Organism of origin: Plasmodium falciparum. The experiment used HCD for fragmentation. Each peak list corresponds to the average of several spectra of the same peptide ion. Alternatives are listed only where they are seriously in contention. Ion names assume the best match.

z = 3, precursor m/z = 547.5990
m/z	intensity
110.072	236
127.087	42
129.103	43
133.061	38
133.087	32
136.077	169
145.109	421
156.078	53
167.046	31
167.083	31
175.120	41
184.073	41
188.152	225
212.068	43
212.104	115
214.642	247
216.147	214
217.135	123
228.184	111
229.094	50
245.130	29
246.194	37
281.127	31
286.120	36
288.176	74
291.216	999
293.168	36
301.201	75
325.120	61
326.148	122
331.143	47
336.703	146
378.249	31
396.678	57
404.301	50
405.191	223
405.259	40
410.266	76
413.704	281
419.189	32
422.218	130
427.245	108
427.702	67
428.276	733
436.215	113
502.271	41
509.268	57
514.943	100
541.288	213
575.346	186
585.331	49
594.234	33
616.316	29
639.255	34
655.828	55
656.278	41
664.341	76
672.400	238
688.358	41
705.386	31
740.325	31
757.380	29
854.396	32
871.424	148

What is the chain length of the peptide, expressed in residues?
11 residues in total.

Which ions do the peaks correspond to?
110.072: immonium H, 145.109: intact tag, 188.152: a1+, 212.104: internal PN, 214.642: y2++, 216.147: b1+, 217.135: internal PF-CO, 229.094: internal NN, 245.130: internal PF, 288.176: y3++, 291.216: y1+, 326.148: internal PNN, 336.703: y4++, 410.266: y2-H2O+, 427.245: b3+, 428.276: y2+, 514.943: precursor-H3PO4+++, 541.288: b4+, 575.346: y3+, 664.341: y10-H3PO4++, 672.400: y4+, 688.358: b5+, 757.380: b6-H3PO4+, 871.424: b7-H3PO4+

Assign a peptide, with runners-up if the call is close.
[+144.1021]-APNNFS[+79.9663]NPFHK[+144.1021] (firm)

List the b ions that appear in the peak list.
b1, b3, b4 and b5.